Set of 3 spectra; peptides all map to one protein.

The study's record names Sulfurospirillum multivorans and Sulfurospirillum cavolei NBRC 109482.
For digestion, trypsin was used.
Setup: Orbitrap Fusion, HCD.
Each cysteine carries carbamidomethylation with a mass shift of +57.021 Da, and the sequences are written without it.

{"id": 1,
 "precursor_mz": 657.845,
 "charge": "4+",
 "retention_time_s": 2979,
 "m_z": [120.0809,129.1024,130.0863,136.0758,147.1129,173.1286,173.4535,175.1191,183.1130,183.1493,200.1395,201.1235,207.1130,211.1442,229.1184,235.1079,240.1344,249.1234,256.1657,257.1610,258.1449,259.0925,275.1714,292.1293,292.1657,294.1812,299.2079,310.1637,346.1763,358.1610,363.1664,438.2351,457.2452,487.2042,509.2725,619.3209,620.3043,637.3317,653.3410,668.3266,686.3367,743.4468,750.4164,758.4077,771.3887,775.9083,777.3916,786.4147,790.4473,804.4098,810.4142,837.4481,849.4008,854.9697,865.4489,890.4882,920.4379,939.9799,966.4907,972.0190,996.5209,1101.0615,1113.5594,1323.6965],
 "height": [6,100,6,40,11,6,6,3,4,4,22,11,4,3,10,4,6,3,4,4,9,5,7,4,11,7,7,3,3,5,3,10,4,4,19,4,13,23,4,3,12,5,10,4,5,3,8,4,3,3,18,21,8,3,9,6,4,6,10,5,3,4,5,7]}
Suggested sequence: AKVEEEYAEKKPLFESLQAYQK (confidence 99%)
Annotation:
147.1129 y1+
275.1714 y2+
438.2351 y3+
509.2725 y4+
637.3317 y5+
750.4164 y6+
837.4481 y7+
966.4907 y8+
1113.5594 y9+
1323.6965 y11+
790.4473 y13++
854.9697 y14++
890.4882 y15++
972.0190 y16++
1101.0615 y18++
777.3916 y19+++
810.4142 y20+++
200.1395 b2+
299.2079 b3+
686.3367 b6+
849.4008 b7+
920.4379 b8+
653.3410 b11++
758.4077 b13++
939.9799 b16++
996.5209 b17++
129.1024 y1-H2O+
130.0863 y1-NH3+
257.1610 y2-H2O+
258.1449 y2-NH3+
620.3043 y5-NH3+
183.1130 b2-NH3+
668.3266 b6-H2O+
173.1286 int. SL-CO
183.1493 int. PL-CO
201.1235 int. SL
207.1130 int. YA-CO
211.1442 int. PL
229.1184 int. VE
235.1079 int. YA
259.0925 int. EE
292.1293 int. YQ
358.1610 int. VEE
363.1664 int. QAY
487.2042 int. VEEE
120.0809 immonium F
136.0758 immonium Y

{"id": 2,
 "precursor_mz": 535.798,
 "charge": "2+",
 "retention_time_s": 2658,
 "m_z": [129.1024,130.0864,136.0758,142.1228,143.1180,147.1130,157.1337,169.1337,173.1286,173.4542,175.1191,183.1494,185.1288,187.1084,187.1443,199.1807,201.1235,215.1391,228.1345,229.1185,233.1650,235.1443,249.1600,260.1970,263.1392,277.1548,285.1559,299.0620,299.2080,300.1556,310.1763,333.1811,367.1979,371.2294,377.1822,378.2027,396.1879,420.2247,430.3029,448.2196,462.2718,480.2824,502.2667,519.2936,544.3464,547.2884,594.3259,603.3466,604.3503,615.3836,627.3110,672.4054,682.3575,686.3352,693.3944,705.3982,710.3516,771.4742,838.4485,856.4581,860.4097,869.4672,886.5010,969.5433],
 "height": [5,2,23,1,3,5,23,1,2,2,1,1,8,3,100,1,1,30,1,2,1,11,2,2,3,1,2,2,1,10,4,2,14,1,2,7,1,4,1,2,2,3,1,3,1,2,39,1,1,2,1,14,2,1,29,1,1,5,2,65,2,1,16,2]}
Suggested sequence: TLYVGGIGYK (confidence 99%)
Annotation:
147.1130 y1+
310.1763 y2+
367.1979 y3+
480.2824 y4+
594.3259 y6+
693.3944 y7+
856.4581 y8+
969.5433 y9+
215.1391 b2+
378.2027 b3+
129.1024 y1-H2O+
130.0864 y1-NH3+
462.2718 y4-H2O+
187.1443 a2+
228.1345 int. GGI
235.1443 int. YV-CO
249.1600 int. LY-CO
263.1392 int. YV
277.1548 int. LY
285.1559 int. GGIG
377.1822 int. YVGG
136.0758 immonium Y

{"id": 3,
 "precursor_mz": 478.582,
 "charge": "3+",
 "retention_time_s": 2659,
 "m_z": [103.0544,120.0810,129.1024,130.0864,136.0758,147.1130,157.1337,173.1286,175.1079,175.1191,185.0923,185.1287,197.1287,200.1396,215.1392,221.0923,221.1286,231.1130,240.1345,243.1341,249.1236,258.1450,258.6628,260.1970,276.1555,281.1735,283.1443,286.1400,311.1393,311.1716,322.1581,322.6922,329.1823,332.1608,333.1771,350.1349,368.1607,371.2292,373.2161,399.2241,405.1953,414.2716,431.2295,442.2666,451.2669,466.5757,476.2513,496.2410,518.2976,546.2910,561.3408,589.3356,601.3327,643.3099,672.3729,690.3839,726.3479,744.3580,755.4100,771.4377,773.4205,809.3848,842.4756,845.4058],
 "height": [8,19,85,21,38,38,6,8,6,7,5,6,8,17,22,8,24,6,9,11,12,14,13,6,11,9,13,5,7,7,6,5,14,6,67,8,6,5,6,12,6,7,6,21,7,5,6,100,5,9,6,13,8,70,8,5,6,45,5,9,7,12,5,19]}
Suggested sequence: AKEIFTTFYGEK (confidence 99%)
Annotation:
147.1130 y1+
276.1555 y2+
333.1771 y3+
496.2410 y4+
643.3099 y5+
322.1581 y5++
744.3580 y6+
845.4058 y7+
200.1396 b2+
329.1823 b3+
442.2666 b4+
589.3356 b5+
690.3839 b6+
129.1024 y1-H2O+
130.0864 y1-NH3+
258.1450 y2-H2O+
726.3479 y6-H2O+
311.1716 b3-H2O+
672.3729 b6-H2O+
773.4205 b7-H2O+
414.2716 a4+
561.3408 a5+
215.1392 int. EI-CO
221.0923 int. YG
221.1286 int. FT-CO
231.1130 int. FT-H2O
243.1341 int. EI
249.1236 int. FT
283.1443 int. FY-CO
311.1393 int. FY
350.1349 int. YGE
368.1607 int. FYG
371.2292 int. KEI
518.2976 int. KEIF
120.0810 immonium F
136.0758 immonium Y

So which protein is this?
Iron chelate uptake transporter (FeCT) family, periplasmic substrate binding protein (SMUL_0095, A0AA86DWY5, Sulfurospirillum multivorans).

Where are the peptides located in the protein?
TLYVGGIGYK (190-199), AKVEEEYAEKKPLFESLQAYQK (256-277), AKEIFTTFYGEK (317-328).

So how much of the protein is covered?
13%, that is 44 of 343 residues.